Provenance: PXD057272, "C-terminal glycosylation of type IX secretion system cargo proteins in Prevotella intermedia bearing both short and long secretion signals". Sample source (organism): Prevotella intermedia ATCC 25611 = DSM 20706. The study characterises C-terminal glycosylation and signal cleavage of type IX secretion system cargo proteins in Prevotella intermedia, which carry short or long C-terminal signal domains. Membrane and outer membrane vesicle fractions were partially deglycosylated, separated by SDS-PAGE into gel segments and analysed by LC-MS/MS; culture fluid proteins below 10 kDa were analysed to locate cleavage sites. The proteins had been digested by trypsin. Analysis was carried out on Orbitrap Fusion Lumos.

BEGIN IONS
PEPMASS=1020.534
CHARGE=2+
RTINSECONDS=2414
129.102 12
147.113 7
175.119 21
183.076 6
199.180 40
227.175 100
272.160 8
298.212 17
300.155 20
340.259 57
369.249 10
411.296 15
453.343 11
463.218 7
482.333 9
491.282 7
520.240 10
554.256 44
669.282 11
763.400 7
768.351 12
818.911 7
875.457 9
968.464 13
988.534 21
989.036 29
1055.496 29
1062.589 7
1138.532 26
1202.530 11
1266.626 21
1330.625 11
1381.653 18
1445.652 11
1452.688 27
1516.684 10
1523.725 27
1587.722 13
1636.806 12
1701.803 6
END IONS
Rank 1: IIIIAADKM(ox)SSIVDYTDR
Conf.: 99%
Could also be: none in contention
Mods: oxidation on M9; Elemental formula: C89H150N22O30S; Intensity explained: 84%; Backbone bonds with an ion: 13 of 17; From protein: Beta-ketoacyl-[acyl-carrier-protein] synthase III (fabH, A0A2A6EH02); Protein positions: 138-155; Taxon: Prevotella intermedia; Precursor neutral mass: 2039.053 Da
Peaks accounted for: 175.12 -> y1, 199.18 -> a2, 227.18 -> b2, 298.21 -> internal-IIA, 340.26 -> b3, 369.25 -> internal-IIAA, 411.30 -> internal-IIIA, 453.34 -> b4, 554.26 -> y4, 669.28 -> y5, 768.35 -> y6, 968.46 -> y8, 988.53 -> prec-CH4SO++, 989.04 -> prec-CH4SO++ isotope, 1055.50 -> y9, 1138.53 -> y10-CH4SO, 1202.53 -> y10, 1266.63 -> y11-CH4SO, 1330.63 -> y11, 1381.65 -> y12-CH4SO, 1445.65 -> y12, 1452.69 -> y13-CH4SO, 1516.68 -> y13, 1523.73 -> y14-CH4SO, 1587.72 -> y14, 1636.81 -> y15-CH4SO